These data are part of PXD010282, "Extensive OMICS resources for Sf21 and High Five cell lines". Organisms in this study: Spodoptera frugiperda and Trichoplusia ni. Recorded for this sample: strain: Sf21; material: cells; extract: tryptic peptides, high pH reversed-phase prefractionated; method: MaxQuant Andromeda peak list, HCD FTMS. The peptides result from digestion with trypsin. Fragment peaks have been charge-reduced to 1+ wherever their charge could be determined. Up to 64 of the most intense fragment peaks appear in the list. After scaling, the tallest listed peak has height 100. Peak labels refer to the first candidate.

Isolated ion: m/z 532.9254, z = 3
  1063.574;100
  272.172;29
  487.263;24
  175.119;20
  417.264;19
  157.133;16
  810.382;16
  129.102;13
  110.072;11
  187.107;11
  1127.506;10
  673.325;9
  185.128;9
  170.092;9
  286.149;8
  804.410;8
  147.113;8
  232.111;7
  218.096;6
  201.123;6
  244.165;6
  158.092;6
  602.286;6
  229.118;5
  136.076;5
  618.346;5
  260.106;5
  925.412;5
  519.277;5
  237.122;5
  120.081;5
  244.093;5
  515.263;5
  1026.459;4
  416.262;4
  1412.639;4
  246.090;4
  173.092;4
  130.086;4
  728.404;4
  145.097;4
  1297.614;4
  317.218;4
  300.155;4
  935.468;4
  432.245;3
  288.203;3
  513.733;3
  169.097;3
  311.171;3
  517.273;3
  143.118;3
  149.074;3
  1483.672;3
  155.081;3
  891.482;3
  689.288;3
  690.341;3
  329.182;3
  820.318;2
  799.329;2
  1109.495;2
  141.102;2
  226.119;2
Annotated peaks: 175.119 = y1, 487.263 = y5, 602.286 = y6, 673.325 = y7, 810.382 = y8, 925.412 = y9, 1026.459 = y10, 513.733 = y10(2+), 1127.506 = y11, 1297.614 = y13, 1412.639 = y14, 1483.672 = y15, 185.128 = b2, 300.155 = b3, 158.092 = y1-17, 1109.495 = y11-18, 157.133 = a2, 226.119 = int GPA, 244.093 = int ADG, 110.072 = imm(H)
Interpretation: IADGLTTDHADGPASR, probability 0.99
Calculated mass: 1595.7540 Da | Precursor error: +0.3 ppm | Bond coverage: 11 of 15 | Order not shown by the fragments: G4-L5, G12-S15